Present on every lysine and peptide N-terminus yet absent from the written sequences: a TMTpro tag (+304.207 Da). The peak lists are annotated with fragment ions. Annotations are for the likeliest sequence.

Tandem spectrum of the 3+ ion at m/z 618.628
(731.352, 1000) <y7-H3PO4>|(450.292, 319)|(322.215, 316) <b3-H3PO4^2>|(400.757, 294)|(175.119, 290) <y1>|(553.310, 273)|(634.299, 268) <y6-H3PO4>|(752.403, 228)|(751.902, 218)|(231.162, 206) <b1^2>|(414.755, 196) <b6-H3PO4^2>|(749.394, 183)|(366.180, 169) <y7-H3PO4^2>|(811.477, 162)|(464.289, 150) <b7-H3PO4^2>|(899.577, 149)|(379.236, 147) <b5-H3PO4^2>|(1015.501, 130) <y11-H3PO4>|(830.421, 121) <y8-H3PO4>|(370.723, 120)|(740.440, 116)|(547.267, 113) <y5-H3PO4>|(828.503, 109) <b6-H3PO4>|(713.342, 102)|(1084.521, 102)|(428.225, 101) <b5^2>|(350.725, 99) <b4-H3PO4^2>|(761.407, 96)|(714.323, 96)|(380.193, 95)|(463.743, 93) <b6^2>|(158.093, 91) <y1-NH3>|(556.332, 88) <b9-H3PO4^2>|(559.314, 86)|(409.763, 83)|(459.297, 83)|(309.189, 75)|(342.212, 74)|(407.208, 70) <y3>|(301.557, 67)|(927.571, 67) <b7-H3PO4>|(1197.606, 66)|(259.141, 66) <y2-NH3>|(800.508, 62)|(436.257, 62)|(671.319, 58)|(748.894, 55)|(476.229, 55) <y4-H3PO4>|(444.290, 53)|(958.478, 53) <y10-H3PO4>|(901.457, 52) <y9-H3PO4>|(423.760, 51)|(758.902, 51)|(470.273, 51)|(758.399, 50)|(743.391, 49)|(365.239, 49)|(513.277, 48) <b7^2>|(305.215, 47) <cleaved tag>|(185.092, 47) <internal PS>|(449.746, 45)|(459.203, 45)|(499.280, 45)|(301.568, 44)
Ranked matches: {"RLS[Phospho]GGAVPSAS[Phospho]MTR": "very likely"}
Mods: phosphorylation on S3 and phosphorylation on S11
Calculated monoisotopic mass: 1852.8592 Da
Bonds covered: 6 of 13
Protein: Protein NDRG4 (Ndrg4, Q8BTG7)
Residues: 296-309
Taxon: Mus musculus

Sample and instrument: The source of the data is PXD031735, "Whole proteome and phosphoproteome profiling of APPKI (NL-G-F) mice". The sample was prepared from Mus musculus. The sample: material: brain. The protein sample was treated with trypsin for digestion. Precursors were fragmented using HCD; instrument: Q Exactive HF.